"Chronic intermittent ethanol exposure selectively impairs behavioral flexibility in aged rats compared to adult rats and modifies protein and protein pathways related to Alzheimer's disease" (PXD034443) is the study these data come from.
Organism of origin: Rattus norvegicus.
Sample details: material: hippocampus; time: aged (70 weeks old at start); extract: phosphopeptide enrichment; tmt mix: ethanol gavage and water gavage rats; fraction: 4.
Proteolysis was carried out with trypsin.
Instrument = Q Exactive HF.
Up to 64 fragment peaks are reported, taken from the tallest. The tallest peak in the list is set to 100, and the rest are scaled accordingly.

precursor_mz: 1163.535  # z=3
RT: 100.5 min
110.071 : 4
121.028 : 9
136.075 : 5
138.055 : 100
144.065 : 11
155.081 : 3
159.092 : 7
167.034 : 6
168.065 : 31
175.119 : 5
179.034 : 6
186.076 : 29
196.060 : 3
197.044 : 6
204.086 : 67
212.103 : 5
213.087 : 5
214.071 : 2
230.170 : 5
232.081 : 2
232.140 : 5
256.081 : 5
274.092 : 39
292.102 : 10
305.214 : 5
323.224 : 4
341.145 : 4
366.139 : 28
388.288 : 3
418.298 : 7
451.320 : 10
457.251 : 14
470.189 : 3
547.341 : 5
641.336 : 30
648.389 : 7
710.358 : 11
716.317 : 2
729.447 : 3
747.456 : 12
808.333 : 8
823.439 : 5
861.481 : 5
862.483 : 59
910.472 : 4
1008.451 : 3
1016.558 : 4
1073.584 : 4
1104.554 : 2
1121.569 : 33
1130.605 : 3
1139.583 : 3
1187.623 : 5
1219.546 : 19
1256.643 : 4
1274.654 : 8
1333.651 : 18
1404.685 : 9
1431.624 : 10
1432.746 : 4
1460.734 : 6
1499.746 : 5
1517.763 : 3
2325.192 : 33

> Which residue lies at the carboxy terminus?
It is arginine (R).

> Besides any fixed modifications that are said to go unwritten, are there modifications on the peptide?
Yes, the peptide is modified: a TMTpro tag on the N-terminus and phosphorylation on S25.

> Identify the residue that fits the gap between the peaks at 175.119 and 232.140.
That is a gap of 57.021, so it matches glycine (G) (residue mass 57.021).

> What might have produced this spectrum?
(+304.21)-LETVDPGGGGSWGPDQEAPDPNSLS(+79.97)PSPQGR [0.98]

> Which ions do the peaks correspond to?
PG internal 155.081
immonium W 159.092
y1+ 175.119
PN internal 212.103
DP internal 213.087
y2+ 232.140
cleaved tag 305.214
PDQ internal 341.145
b1+ 418.298
y4+ 457.251
PDQE internal 470.189
b2+ 547.341
y6+ 641.336
b3+ 648.389
y7-H3PO4+ 710.358
y13++ 716.317
b4-H2O+ 729.447
b4+ 747.456
y7+ 808.333
y8-H3PO4+ 823.439
b5+ 862.483
y9-H3PO4+ 910.472
y9+ 1008.451
b7+ 1016.558
b8+ 1073.584
y11-H3PO4+ 1121.569
b9+ 1130.605
b10+ 1187.623
y11+ 1219.546
b11-H2O+ 1256.643
b11+ 1274.654
y13-H3PO4+ 1333.651
y14-H3PO4+ 1404.685
y13+ 1431.624
a12+ 1432.746
b12+ 1460.734
b13-H2O+ 1499.746
b13+ 1517.763

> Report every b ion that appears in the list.
b1, b2, b3, b4, b5, b7, b8, b9, b10, b11, b12 and b13.

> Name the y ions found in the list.
y1, y2, y4, y6, y7, y9, y11 and y13.